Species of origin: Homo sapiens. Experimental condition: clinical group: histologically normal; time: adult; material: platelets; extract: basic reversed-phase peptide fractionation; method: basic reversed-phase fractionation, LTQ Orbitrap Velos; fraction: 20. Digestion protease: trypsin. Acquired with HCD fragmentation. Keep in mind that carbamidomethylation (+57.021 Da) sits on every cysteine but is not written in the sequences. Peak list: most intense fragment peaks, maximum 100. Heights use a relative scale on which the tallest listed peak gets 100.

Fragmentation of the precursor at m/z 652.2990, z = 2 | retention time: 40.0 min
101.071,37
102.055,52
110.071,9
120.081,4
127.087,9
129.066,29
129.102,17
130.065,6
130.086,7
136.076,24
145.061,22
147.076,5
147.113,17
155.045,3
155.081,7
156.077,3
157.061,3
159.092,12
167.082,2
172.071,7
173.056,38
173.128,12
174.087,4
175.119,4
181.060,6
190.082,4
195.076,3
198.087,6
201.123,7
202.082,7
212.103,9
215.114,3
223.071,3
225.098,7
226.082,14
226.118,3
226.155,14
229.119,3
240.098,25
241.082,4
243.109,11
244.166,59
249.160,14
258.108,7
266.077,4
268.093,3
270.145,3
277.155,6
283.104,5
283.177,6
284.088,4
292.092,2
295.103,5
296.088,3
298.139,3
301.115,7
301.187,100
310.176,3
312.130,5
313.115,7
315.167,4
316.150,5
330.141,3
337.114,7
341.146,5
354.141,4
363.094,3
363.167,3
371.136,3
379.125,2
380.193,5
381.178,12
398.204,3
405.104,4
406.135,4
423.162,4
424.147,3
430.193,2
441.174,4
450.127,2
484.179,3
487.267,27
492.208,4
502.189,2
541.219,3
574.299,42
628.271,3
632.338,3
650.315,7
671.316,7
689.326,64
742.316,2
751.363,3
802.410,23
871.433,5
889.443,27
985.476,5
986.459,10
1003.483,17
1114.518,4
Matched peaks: 147.113 is y1 +K, 244.166 is y2 +P, 301.187 is y3 +G, 487.267 is y4 +W, 574.299 is y5 +S, 689.326 is y6 +D, 802.410 is y7 +L, 889.443 is y8 +S, 1003.483 is y9 +N, 173.056 is b1 +[Carbamyl]-E, 301.115 is b2 +Q, 502.189 is b4 +NS, 129.102 is y1-H2O, 130.086 is y1-NH3, 226.155 is y2-H2O, 283.177 is y3-H2O, 671.316 is y6-H2O, 871.433 is y8-H2O, 985.476 is y9-H2O, 986.459 is y9-NH3, 1114.518 is y10-NH3, 283.104 is b2-H2O, 284.088 is b2-NH3, 484.179 is b4-H2O, 145.061 is a1, 127.087 is GP-CO internal, 155.081 is GP internal, 173.128 is SL-CO internal, 174.087 is NS-CO internal, 201.123 is SL internal, 202.082 is NS internal, 215.114 is QN-CO internal, 229.119 is LD internal, 243.109 is QN internal, 298.139 is SLD-H2O internal, 312.130 is QNS-H2O internal, 315.167 is NSL internal, 316.150 is SLD internal, 330.141 is QNS internal, 430.193 is NSLD internal, 101.071 is immonium Q, 102.055 is immonium E, 159.092 is immonium W
Possible peptides:
- [Carbamyl]-EQNSLDSWGPK 0.99
Mods: carbamylation on the N-terminus; Formula: C55H82N16O21; Calculated mass: 1302.5840 Da; Precursor mass error: -0.5 ppm; Intensity explained: 68%; Backbone bonds with an ion: 10 of 10; Protein's organism: Homo sapiens; Neutral mass: 1302.583 Da